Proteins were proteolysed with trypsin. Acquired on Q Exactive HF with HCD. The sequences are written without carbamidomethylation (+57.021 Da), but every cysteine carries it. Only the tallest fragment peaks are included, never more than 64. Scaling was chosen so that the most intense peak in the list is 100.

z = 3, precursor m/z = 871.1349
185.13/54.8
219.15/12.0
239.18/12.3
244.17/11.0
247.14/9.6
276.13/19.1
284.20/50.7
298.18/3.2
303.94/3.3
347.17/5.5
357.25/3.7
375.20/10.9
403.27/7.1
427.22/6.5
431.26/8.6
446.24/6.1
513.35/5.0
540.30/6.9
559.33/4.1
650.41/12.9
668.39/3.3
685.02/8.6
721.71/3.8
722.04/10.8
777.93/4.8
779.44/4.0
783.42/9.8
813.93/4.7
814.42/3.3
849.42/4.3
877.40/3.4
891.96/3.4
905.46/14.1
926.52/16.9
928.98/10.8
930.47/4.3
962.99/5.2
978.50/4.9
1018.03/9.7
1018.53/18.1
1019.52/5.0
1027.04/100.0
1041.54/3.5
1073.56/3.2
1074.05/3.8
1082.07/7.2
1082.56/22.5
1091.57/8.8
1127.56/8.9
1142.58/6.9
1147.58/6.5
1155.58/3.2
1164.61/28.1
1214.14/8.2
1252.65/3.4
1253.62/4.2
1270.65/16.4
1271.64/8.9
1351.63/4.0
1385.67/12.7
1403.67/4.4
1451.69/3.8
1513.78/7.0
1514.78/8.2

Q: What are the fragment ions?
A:
mz,ion
244.17,y2
357.25,y3
513.35,y4
650.41,y5
779.44,y6
926.52,y7
1041.54,y8
1142.58,y9
1270.65,y10
1385.67,y11
1513.78,y12
813.93,y13²⁺
928.98,y15²⁺
978.50,y16²⁺
1027.04,y17²⁺
1164.61,y19²⁺
1214.14,y20²⁺
185.13,b2
284.20,b3
431.26,b4
559.33,b5
1252.65,y10-H2O
1253.62,y10-NH3
1018.03,y17-H2O²⁺
1018.53,y17-NH3²⁺
1082.07,y18-H2O²⁺
1082.56,y18-NH3²⁺
1155.58,y19-H2O²⁺
403.27,a4
219.15,internal-VF-CO
247.14,internal-VF
276.13,internal-FQ
298.18,internal-PVT
375.20,internal-VFQ
427.22,internal-PVTE
540.30,internal-PVTEL
668.39,internal-PVTELK
1514.78,y12 M+1

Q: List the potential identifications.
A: ALVFQPVTELKDQTDFEHRIPK
Estimated probability: 0.99
Other contenders: none close

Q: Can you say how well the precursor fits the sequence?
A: The m/z calculates to 871.1341, so the error is +0.9 ppm.